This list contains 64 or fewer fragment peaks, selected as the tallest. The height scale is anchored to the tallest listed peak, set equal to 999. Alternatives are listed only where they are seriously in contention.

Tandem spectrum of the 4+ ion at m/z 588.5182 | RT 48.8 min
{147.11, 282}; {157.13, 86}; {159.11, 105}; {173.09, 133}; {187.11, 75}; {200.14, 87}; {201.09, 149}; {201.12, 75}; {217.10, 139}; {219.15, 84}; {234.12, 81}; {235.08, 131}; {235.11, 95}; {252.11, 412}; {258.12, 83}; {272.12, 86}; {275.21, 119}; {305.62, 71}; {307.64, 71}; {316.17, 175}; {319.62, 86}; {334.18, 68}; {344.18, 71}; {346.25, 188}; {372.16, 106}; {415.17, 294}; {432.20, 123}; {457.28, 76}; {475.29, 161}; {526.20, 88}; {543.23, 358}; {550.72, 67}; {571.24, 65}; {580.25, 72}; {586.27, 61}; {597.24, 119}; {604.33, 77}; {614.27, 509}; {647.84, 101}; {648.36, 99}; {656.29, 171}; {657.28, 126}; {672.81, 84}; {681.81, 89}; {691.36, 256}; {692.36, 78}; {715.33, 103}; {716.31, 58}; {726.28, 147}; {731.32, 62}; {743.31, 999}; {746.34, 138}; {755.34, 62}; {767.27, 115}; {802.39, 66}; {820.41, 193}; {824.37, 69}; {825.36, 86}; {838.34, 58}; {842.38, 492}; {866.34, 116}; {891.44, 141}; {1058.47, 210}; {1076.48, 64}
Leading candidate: no confident match
Precursor neutral mass: 2350.044 Da

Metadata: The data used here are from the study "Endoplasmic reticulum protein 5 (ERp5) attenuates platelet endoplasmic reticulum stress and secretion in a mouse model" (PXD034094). Material from Mus musculus was analysed. Enzyme used for proteolysis: trypsin. Spectra were acquired by HCD fragmentation; the instrument was Q Exactive HF.